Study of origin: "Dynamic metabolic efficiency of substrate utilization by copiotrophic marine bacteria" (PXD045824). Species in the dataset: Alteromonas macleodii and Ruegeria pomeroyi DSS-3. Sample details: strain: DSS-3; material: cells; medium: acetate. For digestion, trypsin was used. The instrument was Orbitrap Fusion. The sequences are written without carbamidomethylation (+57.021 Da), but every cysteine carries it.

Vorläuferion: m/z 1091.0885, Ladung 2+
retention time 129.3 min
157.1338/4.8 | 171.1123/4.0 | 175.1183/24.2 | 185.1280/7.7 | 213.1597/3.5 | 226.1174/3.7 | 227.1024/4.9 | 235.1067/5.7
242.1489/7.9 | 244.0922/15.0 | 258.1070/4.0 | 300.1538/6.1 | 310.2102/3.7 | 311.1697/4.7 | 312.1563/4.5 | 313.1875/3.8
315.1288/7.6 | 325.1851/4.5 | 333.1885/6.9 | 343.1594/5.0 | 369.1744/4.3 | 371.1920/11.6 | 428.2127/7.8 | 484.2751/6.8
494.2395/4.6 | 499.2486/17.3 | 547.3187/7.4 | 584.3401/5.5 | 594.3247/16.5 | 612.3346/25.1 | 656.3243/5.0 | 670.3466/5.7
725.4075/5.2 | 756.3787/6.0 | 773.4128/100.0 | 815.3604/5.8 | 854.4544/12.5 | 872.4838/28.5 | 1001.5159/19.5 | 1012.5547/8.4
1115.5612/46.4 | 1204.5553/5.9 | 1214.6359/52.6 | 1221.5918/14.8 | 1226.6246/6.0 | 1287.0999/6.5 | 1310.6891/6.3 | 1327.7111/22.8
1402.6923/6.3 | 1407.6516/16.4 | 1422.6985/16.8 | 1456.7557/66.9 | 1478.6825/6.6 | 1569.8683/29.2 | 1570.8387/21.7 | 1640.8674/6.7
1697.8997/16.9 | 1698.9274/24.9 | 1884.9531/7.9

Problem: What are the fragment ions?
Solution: 175.1183 [y(1) +R]; 333.1885 [y(3) +SA]; 547.3187 [y(5) +TL]; 773.4128 [y(7) +PE]; 872.4838 [y(8) +V]; 1001.5159 [y(9) +E]; 1115.5612 [y(10) +N]; 1214.6359 [y(11) +V]; 1327.7111 [y(12) +I]; 1456.7557 [y(13) +E]; 1569.8683 [y(14) +I]; 1640.8674 [y(15) +A]; 1697.8997 [y(16) +G]; 185.1280 [b(2) +LA]; 484.2751 [b(5) +LGE]; 612.3346 [b(7) +GA]; 725.4075 [b(8) +I]; 854.4544 [b(9) +E]; 756.3787 [y(7)-NH3]; 1310.6891 [y(12)-NH3]; 594.3247 [b(7)-H2O]; 157.1338 [a(2)]; 584.3401 [a(7)]; 171.1123 [LG internal]; 213.1597 [IV internal]; 227.1024 [PE internal]; 242.1489 [ALG internal]; 244.0922 [NE internal]; 258.1070 [EGA internal]; 300.1538 [LGE internal]; 315.1288 [GEGA internal]; 343.1594 [VNE internal]; 371.1920 [ALGE internal]

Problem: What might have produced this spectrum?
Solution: LALGEGAIEIVNEVPETLSAR (confidence 99%)

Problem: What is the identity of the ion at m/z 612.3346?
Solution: m/z 612.3346 = b(7); the first 7 residues (LALGEGA), charge 1+.

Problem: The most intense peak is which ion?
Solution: Peak m/z 773.4128 -> y(7): the last 7 residues (PETLSAR), charge 1+.

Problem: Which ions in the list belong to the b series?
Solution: b2, b5, b7, b8 and b9.